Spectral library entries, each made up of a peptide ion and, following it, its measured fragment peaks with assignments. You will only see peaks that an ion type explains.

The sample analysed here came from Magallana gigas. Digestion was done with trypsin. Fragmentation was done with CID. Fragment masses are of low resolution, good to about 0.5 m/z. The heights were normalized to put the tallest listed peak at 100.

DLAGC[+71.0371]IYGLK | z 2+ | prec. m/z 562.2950
201.11 / 37 a2+
229.14 / 29 b2+
300.21 / 19 b3+
317.30 / 13 y3+
357.24 / 6 b4+
448.38 / 43 y8++
480.31 / 17 y4+
531.20 / 9 b5+
553.45 / 36 p-H2O++
593.35 / 15 y5+
644.32 / 9 b6+
767.41 / 18 y6+
768.47 / 9 y6+ iso1
807.43 / 10 b7+
824.42 / 70 y7+
825.43 / 26 y7+ iso1
895.46 / 100 y8+
896.45 / 39 y8+ iso1
959.42 / 4 b9-H2O+
977.52 / 17 b9+
978.51 / 5 b9+ iso1
Match confidence: 90%